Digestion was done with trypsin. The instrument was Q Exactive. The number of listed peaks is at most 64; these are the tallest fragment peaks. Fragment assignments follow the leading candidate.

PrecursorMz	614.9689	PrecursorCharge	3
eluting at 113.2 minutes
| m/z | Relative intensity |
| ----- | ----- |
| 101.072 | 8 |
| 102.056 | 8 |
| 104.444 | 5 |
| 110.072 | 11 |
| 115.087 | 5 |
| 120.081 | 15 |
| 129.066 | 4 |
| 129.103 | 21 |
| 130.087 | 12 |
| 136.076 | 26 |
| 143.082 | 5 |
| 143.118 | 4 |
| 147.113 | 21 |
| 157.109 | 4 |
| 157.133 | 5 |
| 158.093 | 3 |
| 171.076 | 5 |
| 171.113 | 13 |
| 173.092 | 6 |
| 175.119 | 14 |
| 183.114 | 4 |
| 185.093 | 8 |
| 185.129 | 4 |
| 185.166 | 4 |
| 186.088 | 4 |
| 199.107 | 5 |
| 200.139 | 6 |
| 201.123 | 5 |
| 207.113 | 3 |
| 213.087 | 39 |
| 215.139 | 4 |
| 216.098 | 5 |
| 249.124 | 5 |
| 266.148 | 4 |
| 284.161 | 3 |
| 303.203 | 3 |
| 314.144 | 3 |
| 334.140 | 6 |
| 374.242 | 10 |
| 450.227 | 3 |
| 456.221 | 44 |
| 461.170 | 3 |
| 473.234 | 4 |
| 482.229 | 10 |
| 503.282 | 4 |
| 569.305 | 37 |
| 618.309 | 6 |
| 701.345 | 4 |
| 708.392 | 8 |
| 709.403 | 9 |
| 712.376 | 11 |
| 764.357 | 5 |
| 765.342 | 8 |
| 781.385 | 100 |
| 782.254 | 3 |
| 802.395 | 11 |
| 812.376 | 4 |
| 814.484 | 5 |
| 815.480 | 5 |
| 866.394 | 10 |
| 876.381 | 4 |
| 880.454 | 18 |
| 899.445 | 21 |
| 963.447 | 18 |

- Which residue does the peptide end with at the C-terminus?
  That is lysine (K).

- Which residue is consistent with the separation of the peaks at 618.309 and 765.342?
  Difference 147.033, in line with methionine (M) with oxidation (residue mass 147.035).

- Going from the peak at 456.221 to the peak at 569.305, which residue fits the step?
  The match is leucine or isoleucine (L/I): gap 113.084, residue mass 113.084.

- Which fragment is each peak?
  y1 +K (147.11) | y3 +GV (303.20) | y4 +A (374.24) | y5 +E (503.28) | y6 +D (618.31) | y7 +M(ox) (765.34) | y8 +T (866.39) | y9 +P (963.45) | y9^2 (482.23) | b4 (456.22) | b5 +L (569.31) | b7 +PD (781.39) | b8 +V (880.45) | y1-H2O (129.10) | y1-NH3 (130.09) | y7-CH4SO (701.35) | y8-CH4SO (802.40) | y9-CH4SO (899.45) | y9-CH4SO^2 (450.23) | b7-NH3 (764.36) | internal AG-CO (101.07) | internal AG (129.07) | internal PT-CO (171.11) | internal SP (185.09) | internal PT (199.11) | internal PD (213.09) | internal PTM(ox)D (461.17) | imm(E) (102.06)

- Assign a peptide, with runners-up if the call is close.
  RSPDLPDVPTM(ox)DEAGVK
Assignment confidence: 99%

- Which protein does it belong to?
  Tripartite tricarboxylate transporter family receptor (L490_0923, A0ABR4RGP8), residues 234 to 250.

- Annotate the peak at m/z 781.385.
  At m/z 781.385: b7, corresponding to the first 7 residues (RSPDLPD), charge 1+.

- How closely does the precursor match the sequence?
  +1.1 ppm, based on a calculated m/z of 614.9683.

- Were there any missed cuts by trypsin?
  1, after R1.